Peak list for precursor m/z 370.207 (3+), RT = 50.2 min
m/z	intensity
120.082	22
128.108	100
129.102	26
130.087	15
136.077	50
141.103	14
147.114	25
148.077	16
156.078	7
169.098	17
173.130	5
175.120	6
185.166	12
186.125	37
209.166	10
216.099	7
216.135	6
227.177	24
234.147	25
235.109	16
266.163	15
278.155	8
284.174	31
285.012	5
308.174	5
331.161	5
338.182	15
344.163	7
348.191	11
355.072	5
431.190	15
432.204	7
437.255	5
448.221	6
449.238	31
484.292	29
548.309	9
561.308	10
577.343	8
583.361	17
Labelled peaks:
mz,ion
449.24,y4
129.10,y1-H2O
234.15,y2
147.11,y1
120.08,immonium F
235.11,a2
130.09,y1-NH3
348.19,y3
561.31,b4
548.31,y5
216.10,b3-NH3^2
216.14,y2-H2O
448.22,b3
331.16,y3-NH3
Leading candidate: DFK[+57.0215]IVTNSK
Conf.: uncertain, 50%
Other possibilities: [+57.0215]-DFKIVTNSK, outside chance, 15%; D[+57.0215]FKIVTNSK, outside chance, 5%
Too few site-determining ions to place the modification firmly.

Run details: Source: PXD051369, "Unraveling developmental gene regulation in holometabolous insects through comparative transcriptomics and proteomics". The sample was taken from Bombyx mori. Recorded for this sample: material: whole animal; time: egg, freshly laid (white); stage: egg. The enzyme used for digestion was trypsin. The instrument was Orbitrap Exploris 480, and the fragmentation method was HCD.